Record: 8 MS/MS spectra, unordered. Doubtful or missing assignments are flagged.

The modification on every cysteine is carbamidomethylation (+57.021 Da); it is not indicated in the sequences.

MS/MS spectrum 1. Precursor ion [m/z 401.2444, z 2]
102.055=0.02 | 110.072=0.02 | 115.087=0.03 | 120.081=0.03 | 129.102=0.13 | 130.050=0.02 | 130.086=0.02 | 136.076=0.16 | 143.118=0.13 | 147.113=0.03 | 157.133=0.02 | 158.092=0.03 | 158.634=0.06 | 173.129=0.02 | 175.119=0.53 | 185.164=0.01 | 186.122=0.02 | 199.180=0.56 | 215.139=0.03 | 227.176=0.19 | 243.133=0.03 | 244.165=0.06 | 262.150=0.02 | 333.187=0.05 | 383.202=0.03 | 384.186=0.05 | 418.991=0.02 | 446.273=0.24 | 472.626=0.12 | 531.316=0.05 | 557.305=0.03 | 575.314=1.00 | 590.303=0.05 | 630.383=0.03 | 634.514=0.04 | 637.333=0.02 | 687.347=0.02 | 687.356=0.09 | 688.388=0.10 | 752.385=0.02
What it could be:
- LLELASR: 0.95
Chemical formula: C35H64N10O11; Precursor error: -1.7 ppm; Matched intensity: 66%
Peak assignments:
102.055=0.02 "immonium E" | 110.072=0.02 "unknown" | 115.087=0.03 "unknown" | 120.081=0.03 "unknown" | 129.102=0.13 "unknown" | 130.050=0.02 "unknown" | 130.086=0.02 "unknown" | 136.076=0.16 "unknown" | 143.118=0.13 "unknown" | 147.113=0.03 "unknown" | 157.133=0.02 "unknown" | 158.092=0.03 "y1-17" | 158.634=0.06 "unknown" | 173.129=0.02 "unknown" | 175.119=0.53 "y1" | 185.164=0.01 "unknown" | 186.122=0.02 "unknown" | 199.180=0.56 "a2" | 215.139=0.03 "internal-LE-28" | 227.176=0.19 "b2" | 243.133=0.03 "internal-LE" | 244.165=0.06 "unknown" | 262.150=0.02 "y2" | 333.187=0.05 "y3" | 383.202=0.03 "unknown" | 384.186=0.05 "unknown" | 418.991=0.02 "unknown" | 446.273=0.24 "y4" | 472.626=0.12 "unknown" | 531.316=0.05 "unknown" | 557.305=0.03 "y5-18" | 575.314=1.00 "y5" | 590.303=0.05 "unknown" | 630.383=0.03 "unknown" | 634.514=0.04 "unknown" | 637.333=0.02 "unknown" | 687.347=0.02 "unknown" | 687.356=0.09 "unknown" | 688.388=0.10 "unknown" | 752.385=0.02 "unknown"

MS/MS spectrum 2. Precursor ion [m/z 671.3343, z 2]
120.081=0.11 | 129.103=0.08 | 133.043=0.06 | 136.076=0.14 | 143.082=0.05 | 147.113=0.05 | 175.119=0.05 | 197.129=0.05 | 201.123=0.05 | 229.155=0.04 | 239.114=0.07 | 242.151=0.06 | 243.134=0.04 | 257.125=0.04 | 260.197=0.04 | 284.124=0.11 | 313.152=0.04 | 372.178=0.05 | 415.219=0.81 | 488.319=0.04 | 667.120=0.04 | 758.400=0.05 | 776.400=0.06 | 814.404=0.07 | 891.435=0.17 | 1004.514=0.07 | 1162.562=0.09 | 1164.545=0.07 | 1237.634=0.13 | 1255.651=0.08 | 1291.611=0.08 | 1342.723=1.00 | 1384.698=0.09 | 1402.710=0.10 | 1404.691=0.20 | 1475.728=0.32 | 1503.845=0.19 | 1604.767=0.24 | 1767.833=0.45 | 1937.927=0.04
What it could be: no reliable match

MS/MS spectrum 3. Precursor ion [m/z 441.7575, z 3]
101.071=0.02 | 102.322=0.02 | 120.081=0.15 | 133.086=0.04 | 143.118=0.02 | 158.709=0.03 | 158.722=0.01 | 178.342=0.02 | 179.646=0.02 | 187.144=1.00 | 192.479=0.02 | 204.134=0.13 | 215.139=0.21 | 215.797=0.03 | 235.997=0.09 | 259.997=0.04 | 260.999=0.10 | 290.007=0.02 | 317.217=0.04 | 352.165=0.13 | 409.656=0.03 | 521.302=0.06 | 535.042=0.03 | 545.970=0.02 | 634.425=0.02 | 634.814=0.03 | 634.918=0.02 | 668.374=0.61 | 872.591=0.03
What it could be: no peptide assigned

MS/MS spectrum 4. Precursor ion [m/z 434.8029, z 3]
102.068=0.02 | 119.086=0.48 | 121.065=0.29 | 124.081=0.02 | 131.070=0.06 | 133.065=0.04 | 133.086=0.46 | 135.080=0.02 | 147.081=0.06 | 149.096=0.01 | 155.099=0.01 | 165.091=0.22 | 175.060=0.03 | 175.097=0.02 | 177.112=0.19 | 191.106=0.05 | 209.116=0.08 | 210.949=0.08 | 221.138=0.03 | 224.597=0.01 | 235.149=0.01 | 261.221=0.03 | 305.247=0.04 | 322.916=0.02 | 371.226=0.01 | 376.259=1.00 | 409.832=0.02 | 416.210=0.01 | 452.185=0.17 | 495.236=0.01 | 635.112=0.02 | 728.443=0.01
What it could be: no peptide assigned

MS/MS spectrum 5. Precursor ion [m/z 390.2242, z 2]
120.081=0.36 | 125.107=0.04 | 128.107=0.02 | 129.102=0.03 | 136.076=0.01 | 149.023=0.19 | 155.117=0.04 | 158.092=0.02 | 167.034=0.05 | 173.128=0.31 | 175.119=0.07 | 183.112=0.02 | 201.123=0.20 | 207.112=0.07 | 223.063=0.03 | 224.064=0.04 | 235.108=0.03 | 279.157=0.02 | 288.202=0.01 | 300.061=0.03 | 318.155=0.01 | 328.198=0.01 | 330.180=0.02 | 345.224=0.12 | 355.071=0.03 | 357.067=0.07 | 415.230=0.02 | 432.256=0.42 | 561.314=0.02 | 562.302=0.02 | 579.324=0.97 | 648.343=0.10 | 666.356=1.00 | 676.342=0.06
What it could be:
- LSFSGLR: 0.98
Chemical formula: C35H58N10O10; Precursor error: +0.1 ppm; Matched intensity: 85%
Peak assignments:
120.081=0.36 "immonium F" | 125.107=0.04 "unknown" | 128.107=0.02 "unknown" | 129.102=0.03 "unknown" | 136.076=0.01 "unknown" | 149.023=0.19 "unknown" | 155.117=0.04 "unknown" | 158.092=0.02 "y1-17" | 167.034=0.05 "unknown" | 173.128=0.31 "a2" | 175.119=0.07 "y1" | 183.112=0.02 "b2-18" | 201.123=0.20 "b2" | 207.112=0.07 "internal-SF-28" | 223.063=0.03 "unknown" | 224.064=0.04 "unknown" | 235.108=0.03 "internal-SF" | 279.157=0.02 "unknown" | 288.202=0.01 "y2" | 300.061=0.03 "unknown" | 318.155=0.01 "unknown" | 328.198=0.01 "y3-17" | 330.180=0.02 "b3-18" | 345.224=0.12 "y3" | 355.071=0.03 "unknown" | 357.067=0.07 "unknown" | 415.230=0.02 "y4-17" | 432.256=0.42 "y4" | 561.314=0.02 "y5-18" | 562.302=0.02 "y5-17" | 579.324=0.97 "y5" | 648.343=0.10 "y6-18" | 666.356=1.00 "y6" | 676.342=0.06 "unknown"

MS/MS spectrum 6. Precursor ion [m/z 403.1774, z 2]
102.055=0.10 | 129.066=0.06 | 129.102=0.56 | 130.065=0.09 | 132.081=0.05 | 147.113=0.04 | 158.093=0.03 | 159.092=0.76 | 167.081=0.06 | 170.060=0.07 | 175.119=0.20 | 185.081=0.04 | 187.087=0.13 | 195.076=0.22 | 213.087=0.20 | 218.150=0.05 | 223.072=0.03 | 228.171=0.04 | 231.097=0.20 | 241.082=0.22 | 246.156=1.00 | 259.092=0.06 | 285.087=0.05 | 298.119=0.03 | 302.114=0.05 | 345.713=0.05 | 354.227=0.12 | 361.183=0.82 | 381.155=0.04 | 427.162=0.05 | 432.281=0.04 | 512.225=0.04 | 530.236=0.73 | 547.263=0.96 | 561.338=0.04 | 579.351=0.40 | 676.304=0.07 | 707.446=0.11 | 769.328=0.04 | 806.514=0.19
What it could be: no reliable match

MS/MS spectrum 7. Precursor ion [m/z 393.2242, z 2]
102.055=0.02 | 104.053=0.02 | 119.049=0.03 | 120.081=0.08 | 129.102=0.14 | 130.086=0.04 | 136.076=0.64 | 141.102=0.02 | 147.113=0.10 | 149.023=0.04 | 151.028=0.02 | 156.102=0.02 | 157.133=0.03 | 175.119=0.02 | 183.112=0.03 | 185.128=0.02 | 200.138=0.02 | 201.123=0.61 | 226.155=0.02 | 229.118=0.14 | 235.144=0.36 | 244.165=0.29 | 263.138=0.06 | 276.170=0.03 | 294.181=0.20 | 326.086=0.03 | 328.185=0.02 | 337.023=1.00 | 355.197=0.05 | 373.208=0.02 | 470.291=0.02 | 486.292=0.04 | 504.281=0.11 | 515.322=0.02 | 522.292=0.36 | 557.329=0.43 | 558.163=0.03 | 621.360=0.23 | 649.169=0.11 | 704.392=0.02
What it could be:
- DIALEPK: 0.95
Chemical formula: C35H60N8O12; Precursor error: +1.0 ppm; Matched intensity: 34%
Peak assignments:
102.055=0.02 "immonium E" | 104.053=0.02 "unknown" | 119.049=0.03 "unknown" | 120.081=0.08 "unknown" | 129.102=0.14 "y1-18" | 130.086=0.04 "y1-17" | 136.076=0.64 "unknown" | 141.102=0.02 "unknown" | 147.113=0.10 "y1" | 149.023=0.04 "unknown" | 151.028=0.02 "unknown" | 156.102=0.02 "unknown" | 157.133=0.03 "unknown" | 175.119=0.02 "unknown" | 183.112=0.03 "unknown" | 185.128=0.02 "unknown" | 200.138=0.02 "unknown" | 201.123=0.61 "a2" | 226.155=0.02 "y2-18" | 229.118=0.14 "b2" | 235.144=0.36 "unknown" | 244.165=0.29 "y2" | 263.138=0.06 "unknown" | 276.170=0.03 "unknown" | 294.181=0.20 "unknown" | 326.086=0.03 "unknown" | 328.185=0.02 "unknown" | 337.023=1.00 "unknown" | 355.197=0.05 "y3-18" | 373.208=0.02 "y3" | 470.291=0.02 "unknown" | 486.292=0.04 "y4" | 504.281=0.11 "unknown" | 515.322=0.02 "unknown" | 522.292=0.36 "unknown" | 557.329=0.43 "y5" | 558.163=0.03 "unknown" | 621.360=0.23 "unknown" | 649.169=0.11 "unknown" | 704.392=0.02 "unknown"

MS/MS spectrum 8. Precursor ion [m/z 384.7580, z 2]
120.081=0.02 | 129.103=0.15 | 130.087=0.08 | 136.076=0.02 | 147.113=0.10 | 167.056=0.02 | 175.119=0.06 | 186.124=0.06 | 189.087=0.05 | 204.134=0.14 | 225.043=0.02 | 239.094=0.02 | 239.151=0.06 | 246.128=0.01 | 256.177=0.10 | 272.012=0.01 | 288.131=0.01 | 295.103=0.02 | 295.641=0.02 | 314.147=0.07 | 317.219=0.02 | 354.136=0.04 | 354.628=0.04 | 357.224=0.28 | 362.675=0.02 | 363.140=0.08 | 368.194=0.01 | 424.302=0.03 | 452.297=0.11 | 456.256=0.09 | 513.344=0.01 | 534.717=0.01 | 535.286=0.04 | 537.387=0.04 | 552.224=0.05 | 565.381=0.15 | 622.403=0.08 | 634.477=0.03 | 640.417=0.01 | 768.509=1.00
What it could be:
- RVPVLGK: 0.60
- anything else: 0.40
Peak assignments:
120.081=0.02 "unknown" | 129.103=0.15 "y1-18" | 130.087=0.08 "y1-17" | 136.076=0.02 "unknown" | 147.113=0.10 "y1" | 167.056=0.02 "unknown" | 175.119=0.06 "unknown" | 186.124=0.06 "y2-18" | 189.087=0.05 "unknown" | 204.134=0.14 "y2" | 225.043=0.02 "unknown" | 239.094=0.02 "unknown" | 239.151=0.06 "b2-17" | 246.128=0.01 "unknown" | 256.177=0.10 "b2" | 272.012=0.01 "unknown" | 288.131=0.01 "unknown" | 295.103=0.02 "unknown" | 295.641=0.02 "unknown" | 314.147=0.07 "unknown" | 317.219=0.02 "y3" | 354.136=0.04 "unknown" | 354.628=0.04 "unknown" | 357.224=0.28 "unknown" | 362.675=0.02 "unknown" | 363.140=0.08 "unknown" | 368.194=0.01 "unknown" | 424.302=0.03 "a4" | 452.297=0.11 "b4" | 456.256=0.09 "unknown" | 513.344=0.01 "y5" | 534.717=0.01 "unknown" | 535.286=0.04 "unknown" | 537.387=0.04 "a5" | 552.224=0.05 "unknown" | 565.381=0.15 "b5" | 622.403=0.08 "b6" | 634.477=0.03 "unknown" | 640.417=0.01 "unknown" | 768.509=1.00 "parent"

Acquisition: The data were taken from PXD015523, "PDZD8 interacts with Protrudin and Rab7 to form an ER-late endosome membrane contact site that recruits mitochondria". The material is from Homo sapiens. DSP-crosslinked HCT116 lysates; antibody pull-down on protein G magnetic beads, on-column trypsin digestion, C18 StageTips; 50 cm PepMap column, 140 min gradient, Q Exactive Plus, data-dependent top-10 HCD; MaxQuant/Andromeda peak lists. Cleaved with trypsin. Mass spectrometer used: Q Exactive Plus. The peak lists were processed by MaxQuant, which moves fragments of known charge to their 1+ m/z.